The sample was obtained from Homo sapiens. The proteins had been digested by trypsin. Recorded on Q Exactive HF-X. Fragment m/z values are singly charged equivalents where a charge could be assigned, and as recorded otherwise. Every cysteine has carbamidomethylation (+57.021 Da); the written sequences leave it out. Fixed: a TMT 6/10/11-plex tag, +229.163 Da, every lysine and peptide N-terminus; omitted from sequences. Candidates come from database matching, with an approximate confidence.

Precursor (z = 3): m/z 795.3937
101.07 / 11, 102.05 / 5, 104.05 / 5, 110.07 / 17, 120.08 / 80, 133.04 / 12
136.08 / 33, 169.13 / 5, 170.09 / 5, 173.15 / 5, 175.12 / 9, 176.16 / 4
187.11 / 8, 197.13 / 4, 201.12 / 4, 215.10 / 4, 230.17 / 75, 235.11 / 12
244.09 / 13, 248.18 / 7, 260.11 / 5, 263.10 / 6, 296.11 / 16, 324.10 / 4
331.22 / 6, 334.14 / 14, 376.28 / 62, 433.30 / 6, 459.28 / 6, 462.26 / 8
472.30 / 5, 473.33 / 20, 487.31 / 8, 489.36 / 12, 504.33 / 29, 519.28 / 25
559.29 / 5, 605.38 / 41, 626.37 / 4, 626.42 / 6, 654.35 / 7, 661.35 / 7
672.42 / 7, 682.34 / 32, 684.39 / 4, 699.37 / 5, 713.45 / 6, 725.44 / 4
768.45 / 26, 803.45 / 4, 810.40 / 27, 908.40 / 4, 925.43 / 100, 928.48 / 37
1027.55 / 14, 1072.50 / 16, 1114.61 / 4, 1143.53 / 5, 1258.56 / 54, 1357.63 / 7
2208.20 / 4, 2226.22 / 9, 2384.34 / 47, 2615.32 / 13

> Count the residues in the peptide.
16 residues.

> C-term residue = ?
K, that is, lysine.

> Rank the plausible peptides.
TMGYQDFADVVCYTQK
P(correct): 99%

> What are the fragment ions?
925.43 = b6, 120.08 = imm F, 230.17 = intact tag, 376.28 = y1, 1258.56 = b9, 605.38 = y3, 928.48 = y5, 136.08 = imm Y, 682.34 = b4, 504.33 = y2, 810.40 = b5, 768.45 = y4, 519.28 = b3, 296.11 = internal CY-CO, 1072.50 = b7, 1027.55 = y6, 334.14 = internal DFA, 244.09 = internal QD, 235.11 = internal DF-CO, 133.04 = imm C(cam), 101.07 = imm Q, 187.11 = internal DV-CO, 487.31 = y2-NH3, 462.26 = b2, 1357.63 = b10, 654.35 = a4, 331.22 = b1, 263.10 = internal DF, 260.11 = internal VC, 104.05 = imm M, 1143.53 = b8, 324.10 = internal CY, 215.10 = internal DV, 908.40 = b6-NH3

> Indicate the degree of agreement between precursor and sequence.
m/z (calc) = 795.3937; error = -0.1 ppm.

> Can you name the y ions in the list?
y1, y2, y3, y4, y5 and y6.